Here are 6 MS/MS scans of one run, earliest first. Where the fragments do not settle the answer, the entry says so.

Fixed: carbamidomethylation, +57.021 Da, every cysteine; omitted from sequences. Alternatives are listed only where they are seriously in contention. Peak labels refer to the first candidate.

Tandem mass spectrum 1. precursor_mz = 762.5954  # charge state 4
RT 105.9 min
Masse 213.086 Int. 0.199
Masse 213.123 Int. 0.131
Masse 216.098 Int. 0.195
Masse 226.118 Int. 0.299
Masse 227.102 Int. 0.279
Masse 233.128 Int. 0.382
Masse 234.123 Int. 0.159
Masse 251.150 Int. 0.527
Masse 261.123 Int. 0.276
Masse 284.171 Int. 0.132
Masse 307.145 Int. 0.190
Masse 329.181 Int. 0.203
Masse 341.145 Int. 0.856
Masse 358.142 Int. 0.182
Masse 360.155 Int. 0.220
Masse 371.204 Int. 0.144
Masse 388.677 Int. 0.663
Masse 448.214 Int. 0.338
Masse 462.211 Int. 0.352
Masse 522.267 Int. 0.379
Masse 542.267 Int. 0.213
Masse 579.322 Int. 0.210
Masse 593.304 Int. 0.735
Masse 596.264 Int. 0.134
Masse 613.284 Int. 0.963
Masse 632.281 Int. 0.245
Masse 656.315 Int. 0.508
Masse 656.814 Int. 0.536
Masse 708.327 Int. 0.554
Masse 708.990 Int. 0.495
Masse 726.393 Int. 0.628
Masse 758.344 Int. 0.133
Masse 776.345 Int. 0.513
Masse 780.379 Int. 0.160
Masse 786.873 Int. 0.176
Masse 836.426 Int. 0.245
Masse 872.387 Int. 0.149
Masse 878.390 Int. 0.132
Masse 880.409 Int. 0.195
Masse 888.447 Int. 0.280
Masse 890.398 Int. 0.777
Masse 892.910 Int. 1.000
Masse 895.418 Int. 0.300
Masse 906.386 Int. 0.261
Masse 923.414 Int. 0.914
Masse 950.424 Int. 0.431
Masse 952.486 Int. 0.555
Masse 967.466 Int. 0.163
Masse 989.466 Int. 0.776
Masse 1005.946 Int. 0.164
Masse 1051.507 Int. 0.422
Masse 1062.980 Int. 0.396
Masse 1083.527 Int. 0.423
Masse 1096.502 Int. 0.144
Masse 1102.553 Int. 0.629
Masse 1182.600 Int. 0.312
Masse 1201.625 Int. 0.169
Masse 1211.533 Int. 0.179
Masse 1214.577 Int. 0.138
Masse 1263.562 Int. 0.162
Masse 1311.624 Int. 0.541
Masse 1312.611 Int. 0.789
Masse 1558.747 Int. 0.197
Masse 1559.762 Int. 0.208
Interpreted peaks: y4 522.267, y5 +A 593.304, y6 +D 708.327, y7 +K 836.426, y8 +M 967.466, y9 +E 1096.502, y10 +D 1211.533, y13^2 +FIT 786.873, y15^2 +PD 892.910, y16^2 +D 950.424, y18^2 +PQ 1062.980, y18^3 708.990, b4 613.284, b4^2 307.145, b5 +Y 776.345, b5^2 388.677, b6 +F 923.414, b6^2 462.211, b9 +PQD 1263.562, b9^2 632.281, y17-NH3^2 1005.946, b6-NH3 906.386, a6 895.418, precursor-NH3^4 758.344, int(DP) 213.086, int(PQ) 226.118, int(PQD) 341.145, int(PDF) 360.155
First choice: [Carbamyl]-FREHYFPQDPDFITDEMKDAPSYR (0.75)

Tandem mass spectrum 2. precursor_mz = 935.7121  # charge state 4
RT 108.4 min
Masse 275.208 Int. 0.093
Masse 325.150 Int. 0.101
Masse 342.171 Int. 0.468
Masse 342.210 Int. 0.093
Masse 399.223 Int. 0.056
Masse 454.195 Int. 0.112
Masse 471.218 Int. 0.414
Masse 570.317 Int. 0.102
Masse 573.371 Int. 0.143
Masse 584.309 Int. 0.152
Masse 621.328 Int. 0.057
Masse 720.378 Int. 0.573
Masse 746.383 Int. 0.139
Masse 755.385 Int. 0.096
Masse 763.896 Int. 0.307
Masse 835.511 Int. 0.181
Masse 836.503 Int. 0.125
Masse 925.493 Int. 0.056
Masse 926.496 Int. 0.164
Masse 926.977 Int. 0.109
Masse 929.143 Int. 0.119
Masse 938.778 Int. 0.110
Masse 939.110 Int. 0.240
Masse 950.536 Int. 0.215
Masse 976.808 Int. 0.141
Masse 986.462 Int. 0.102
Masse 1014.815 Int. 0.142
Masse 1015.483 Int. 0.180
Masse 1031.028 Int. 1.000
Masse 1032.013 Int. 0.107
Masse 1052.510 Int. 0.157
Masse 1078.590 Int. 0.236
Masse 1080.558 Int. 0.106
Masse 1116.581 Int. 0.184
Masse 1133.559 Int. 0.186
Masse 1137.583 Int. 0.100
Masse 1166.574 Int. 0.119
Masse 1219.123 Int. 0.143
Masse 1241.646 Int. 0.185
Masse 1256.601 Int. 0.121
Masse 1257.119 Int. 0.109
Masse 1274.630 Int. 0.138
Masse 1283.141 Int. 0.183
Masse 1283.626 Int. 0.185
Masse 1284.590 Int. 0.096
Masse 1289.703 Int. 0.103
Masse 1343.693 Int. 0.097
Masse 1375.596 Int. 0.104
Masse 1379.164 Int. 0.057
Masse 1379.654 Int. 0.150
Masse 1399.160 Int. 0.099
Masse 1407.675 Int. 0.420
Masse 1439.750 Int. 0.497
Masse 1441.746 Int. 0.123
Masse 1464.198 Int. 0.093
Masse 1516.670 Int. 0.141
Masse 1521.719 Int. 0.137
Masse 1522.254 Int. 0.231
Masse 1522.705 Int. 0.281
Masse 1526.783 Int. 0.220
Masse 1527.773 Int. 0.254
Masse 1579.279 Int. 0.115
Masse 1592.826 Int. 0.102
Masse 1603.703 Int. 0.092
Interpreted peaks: y2 +KK 275.208, y5 +NAL 573.371, y7 +YV 835.511, y8 +D 950.536, y9 +Q 1078.590, y10 +Y 1241.646, y10^2 621.328, y12 +PT 1439.750, y12^2 720.378, y13 +S 1526.783, y13^2 763.896, y22^2 1256.601, y25^2 +GGM 1379.164, y26^2 +G 1407.675, y26^3 938.778, y27^2 +I 1464.198, y28^2 +D 1521.719, y28^3 1014.815, y29^3 +I 1052.510, b3 +NQV 342.171, b4 +E 471.218, b5 +I 584.309, b8 +IDI 925.493, y13-NH3^2 755.385, y26-NH3^2 1399.160, b3-NH3 325.150, b4-NH3 454.195, int(IDIG) 399.223, b8 M+1 926.496, y26^3 M+1 939.110, y25^2 M+1 1379.654
First choice: NQVEIIDIGGGMGVNREDDSISPTYQDYVNALKK with an M+1 precursor (0.90)

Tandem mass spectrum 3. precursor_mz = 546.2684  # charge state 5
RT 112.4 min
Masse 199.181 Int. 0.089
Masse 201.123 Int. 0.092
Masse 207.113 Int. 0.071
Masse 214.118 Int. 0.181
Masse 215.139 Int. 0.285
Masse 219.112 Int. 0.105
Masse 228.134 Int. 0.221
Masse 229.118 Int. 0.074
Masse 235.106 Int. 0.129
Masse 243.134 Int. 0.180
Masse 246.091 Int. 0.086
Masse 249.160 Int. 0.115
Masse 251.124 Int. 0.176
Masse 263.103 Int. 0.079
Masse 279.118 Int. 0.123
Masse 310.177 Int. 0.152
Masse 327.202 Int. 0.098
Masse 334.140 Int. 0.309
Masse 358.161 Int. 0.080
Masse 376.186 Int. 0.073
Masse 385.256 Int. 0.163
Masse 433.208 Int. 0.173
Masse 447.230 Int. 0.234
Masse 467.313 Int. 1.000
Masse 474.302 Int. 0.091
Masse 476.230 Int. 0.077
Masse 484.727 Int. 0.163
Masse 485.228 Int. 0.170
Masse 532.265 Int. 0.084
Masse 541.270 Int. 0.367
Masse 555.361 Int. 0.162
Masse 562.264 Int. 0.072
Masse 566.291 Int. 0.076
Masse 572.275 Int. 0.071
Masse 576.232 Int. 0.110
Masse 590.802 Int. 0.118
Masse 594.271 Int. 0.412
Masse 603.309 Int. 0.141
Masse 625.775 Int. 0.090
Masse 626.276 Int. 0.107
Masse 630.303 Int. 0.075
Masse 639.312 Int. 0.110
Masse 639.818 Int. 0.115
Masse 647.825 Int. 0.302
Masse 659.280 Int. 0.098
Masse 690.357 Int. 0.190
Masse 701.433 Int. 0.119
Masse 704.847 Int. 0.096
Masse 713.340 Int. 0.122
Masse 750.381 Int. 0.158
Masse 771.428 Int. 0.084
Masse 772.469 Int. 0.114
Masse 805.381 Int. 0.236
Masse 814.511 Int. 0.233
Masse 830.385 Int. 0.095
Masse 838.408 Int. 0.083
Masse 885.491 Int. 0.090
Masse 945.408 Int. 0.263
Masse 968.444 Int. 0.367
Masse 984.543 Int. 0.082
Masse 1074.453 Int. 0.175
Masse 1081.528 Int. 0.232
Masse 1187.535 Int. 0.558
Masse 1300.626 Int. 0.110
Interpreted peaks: y2 +YK 310.177, y3 +H 447.230, y4 +D 562.264, y5 +K 690.357, y6 +D 805.381, y7 +Y 968.444, y7^2 484.727, y8 +L 1081.528, y8^2 541.270, y9^2 +V 590.802, y10^2 +N 647.825, y11^2 +M 713.340, b2 +LE 243.134, b3 +D 358.161, b7 838.408, b10 +YAD 1187.535, b10^2 594.271, b11 +L 1300.626, y8-H2O^2 532.265, y10-NH3^2 639.312, a2 215.139, int(DL-CO) 201.123, int(YA-CO) 207.113, int(NV) 214.118, int(DL) 229.118, int(YA) 235.106, int(MN) 246.091, int(NVL) 327.202, y7^2 M+1 485.228, y10-NH3^2 M+1 639.818
First choice: LEDVHPFYADLMNVLYDKDHYK with an M+2 precursor (0.99)

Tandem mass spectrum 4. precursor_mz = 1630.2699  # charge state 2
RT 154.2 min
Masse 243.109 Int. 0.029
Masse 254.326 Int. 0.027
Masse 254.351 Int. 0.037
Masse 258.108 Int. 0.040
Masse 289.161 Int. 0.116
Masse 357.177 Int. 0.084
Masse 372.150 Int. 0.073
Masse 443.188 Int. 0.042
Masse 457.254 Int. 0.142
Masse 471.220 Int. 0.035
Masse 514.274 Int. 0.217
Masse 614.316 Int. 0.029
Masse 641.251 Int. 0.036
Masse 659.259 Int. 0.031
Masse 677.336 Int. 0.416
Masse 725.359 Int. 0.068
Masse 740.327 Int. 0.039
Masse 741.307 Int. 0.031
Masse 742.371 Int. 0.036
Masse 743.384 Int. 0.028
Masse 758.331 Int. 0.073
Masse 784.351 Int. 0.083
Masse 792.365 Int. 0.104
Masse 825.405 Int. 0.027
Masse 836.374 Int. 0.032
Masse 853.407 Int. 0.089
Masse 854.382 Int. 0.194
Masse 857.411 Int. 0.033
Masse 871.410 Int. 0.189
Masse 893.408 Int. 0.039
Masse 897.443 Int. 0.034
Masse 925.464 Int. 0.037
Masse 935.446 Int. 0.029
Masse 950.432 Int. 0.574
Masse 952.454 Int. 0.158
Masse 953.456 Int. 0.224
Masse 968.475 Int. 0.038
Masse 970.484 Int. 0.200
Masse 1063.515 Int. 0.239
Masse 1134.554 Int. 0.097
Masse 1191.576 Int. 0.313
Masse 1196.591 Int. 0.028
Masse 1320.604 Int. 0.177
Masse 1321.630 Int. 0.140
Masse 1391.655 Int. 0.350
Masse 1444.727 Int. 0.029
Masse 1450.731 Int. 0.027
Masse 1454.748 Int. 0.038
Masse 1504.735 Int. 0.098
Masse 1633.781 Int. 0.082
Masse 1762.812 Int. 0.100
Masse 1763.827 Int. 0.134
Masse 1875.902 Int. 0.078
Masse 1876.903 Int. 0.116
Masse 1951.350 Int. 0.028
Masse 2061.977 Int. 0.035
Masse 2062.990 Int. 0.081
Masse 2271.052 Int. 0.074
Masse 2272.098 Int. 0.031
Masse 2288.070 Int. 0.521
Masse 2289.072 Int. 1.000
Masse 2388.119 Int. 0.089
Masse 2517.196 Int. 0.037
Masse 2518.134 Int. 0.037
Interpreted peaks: y3 +GGR 289.161, y5 +PA 457.254, y6 +G 514.274, y7 +Y 677.336, y8 +D 792.365, y9 +T 893.408, y10 +G 950.432, y11 +I 1063.515, y12 +A 1134.554, y13 +G 1191.576, y14 +E 1320.604, y15 +A 1391.655, y16 +I 1504.735, y17 +E 1633.781, y18 +E 1762.812, y19 +L 1875.902, y20 +W 2061.977, y22 +PE 2288.070, b6 614.316, b7 +Q 742.371, b8 +E 871.410, b9 +V 970.484, b11 +PE 1196.591, y22-NH3 2271.052, b8-H2O 853.407, b8-NH3 854.382, b9-NH3 953.456, int(NQ) 243.109, int(QE) 258.108, int(QEV) 357.177, int(NQE) 372.150, int(EANQ) 443.188, int(NQEV) 471.220, int(PEWLEE) 784.351, y18 M+1 1763.827, y19 M+1 1876.903, y20 M+1 2062.990, y22 M+1 2289.072
First choice: VLSEANQEVPEWLEEIAEGAIGTDYGPAGGR with an M+2 precursor (0.90)

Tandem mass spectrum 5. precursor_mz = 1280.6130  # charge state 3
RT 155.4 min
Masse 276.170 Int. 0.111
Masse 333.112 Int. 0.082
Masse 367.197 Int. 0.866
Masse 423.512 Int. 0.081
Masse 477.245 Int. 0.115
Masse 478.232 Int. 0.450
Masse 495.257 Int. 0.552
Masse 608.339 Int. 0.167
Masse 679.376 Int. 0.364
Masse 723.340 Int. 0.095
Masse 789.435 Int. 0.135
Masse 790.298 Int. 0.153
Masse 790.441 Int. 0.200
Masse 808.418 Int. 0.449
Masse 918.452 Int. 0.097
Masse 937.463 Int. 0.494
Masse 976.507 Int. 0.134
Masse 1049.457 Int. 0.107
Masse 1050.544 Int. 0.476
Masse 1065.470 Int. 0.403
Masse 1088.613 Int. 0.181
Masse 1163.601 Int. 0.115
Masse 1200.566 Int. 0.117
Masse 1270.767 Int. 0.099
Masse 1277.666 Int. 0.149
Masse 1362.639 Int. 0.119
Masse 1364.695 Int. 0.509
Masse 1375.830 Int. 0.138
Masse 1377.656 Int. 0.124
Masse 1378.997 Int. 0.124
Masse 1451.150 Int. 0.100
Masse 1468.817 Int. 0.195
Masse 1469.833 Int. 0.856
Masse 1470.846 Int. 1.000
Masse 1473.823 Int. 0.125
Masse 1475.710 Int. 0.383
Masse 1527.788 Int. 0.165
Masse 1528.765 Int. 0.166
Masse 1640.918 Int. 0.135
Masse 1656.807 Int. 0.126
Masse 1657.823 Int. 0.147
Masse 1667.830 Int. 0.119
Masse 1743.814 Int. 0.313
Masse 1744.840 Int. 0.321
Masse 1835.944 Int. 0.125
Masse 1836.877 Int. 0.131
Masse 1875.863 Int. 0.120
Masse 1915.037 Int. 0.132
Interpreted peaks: y3 +YGK 367.197, y4 +Q 495.257, y5 +I 608.339, y6 +A 679.376, y7 +E 808.418, y8 +E 937.463, y9 +L 1050.544, y11 +NL 1277.666, y12 +S 1364.695, y13 +Y 1527.788, y14 +E 1656.807, y15 +S 1743.814, b2 +FK 276.170, b9 1065.470, b12 +PSL 1362.639, b13 +I 1475.710, b17^2 918.452, y4-H2O 477.245, y4-NH3 478.232, y33-H2O^2 1836.877, y14 M+1 1657.823
First choice: FKPTDCTTNPSLIFAAAQMSEYSNLLEEAIQYGK with an M+2 precursor (0.70); else FKPTDCTTNPSLIFAAAQ[Deamidated]MSEYSNLLEEAIQYGK with an M+1 precursor (0.25)
Either deamidation, or the instrument picked a heavier isotope.

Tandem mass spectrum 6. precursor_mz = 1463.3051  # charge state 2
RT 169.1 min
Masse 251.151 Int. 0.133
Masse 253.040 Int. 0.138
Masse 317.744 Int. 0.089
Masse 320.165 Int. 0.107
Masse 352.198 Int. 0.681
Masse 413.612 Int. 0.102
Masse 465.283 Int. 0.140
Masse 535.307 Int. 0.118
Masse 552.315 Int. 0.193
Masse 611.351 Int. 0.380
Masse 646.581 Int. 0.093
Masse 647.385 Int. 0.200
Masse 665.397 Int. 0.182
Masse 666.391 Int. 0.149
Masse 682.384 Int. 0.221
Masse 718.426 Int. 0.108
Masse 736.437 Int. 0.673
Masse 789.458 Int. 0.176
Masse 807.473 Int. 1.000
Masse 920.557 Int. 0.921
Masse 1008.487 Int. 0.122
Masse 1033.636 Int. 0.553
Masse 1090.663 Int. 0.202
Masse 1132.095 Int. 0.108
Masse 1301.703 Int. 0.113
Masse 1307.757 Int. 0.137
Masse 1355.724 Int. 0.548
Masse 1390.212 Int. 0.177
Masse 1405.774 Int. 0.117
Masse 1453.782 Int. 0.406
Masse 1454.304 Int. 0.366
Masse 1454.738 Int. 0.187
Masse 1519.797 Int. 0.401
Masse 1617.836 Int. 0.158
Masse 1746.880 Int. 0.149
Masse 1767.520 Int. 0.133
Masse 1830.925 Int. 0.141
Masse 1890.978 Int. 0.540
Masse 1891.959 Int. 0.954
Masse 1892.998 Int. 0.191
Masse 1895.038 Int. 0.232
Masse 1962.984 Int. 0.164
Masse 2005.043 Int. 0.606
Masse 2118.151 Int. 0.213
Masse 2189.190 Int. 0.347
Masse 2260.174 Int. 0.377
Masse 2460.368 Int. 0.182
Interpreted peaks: y5 611.351, y6 +A 682.384, y12 1355.724, y17 1890.978, b3 +TLH 352.198, b4 +L 465.283, b5 +S 552.315, b6 +L 665.397, b7 +A 736.437, b8 +A 807.473, b9 +L 920.557, b10 +L 1033.636, b11 +G 1090.663, b6-H2O 647.385, b7-H2O 718.426, b8-H2O 789.458, precursor-NH3^2 1453.782, int(LH) 251.151
First choice: TLHLSLAALLGSEVYNFGELLAHDVLK with an M+2 precursor (0.85); else TLHLSLAALLGSEVYN[Deamidated]FGELLAHDVLK with an M+1 precursor (0.15)
Either deamidation, or the instrument picked a heavier isotope.

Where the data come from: The sample was prepared from Nematostella vectensis. The proteins had been digested by trypsin. Instrument and fragmentation method: Q Exactive, HCD.